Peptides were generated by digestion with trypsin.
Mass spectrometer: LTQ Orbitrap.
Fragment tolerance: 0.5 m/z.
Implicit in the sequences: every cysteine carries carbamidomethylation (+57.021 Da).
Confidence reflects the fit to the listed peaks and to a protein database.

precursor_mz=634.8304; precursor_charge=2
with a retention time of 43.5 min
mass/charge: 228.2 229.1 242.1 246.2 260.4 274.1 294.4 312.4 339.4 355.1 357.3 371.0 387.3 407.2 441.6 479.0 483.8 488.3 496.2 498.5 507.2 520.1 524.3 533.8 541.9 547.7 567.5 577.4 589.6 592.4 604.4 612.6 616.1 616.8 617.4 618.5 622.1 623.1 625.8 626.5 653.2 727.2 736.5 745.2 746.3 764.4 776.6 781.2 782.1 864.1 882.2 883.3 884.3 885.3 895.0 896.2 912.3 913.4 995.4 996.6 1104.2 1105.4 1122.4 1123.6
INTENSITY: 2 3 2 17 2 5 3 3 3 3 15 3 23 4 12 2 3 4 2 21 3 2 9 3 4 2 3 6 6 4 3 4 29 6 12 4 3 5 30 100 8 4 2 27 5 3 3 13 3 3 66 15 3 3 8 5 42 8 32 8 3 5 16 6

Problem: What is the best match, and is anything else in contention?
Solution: CLIHEGAMPIK (0.99)

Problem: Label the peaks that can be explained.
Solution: y3 = 357.3, y4 = 488.3, y6 = 616.1, y7 = 745.2, y8 = 882.2, y8^2 = 441.6, y9 = 995.4, y9^2 = 498.5, b2 = 274.1, b3 = 387.3, b4 = 524.3, b5 = 653.2, b7 = 781.2, b8 = 912.3, b10 = 1122.4, y2-H2O = 242.1, a2 = 246.2, a4 = 496.2, precursor-H2O^2 = 625.8, y7 isotope = 746.3, b7 isotope = 782.1, y8 isotope = 883.3, b8 isotope = 913.4, y9 isotope = 996.6, b10 isotope = 1123.6

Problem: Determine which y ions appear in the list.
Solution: y3, y4, y6, y7, y8 and y9.

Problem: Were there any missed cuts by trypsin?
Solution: Count: 0.

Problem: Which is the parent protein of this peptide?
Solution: Basement membrane-specific heparan sulfate proteoglycan core protein (Hspg2, Q05793), residues 2365 to 2375.

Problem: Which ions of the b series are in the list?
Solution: b2, b3, b4, b5, b7, b8 and b10.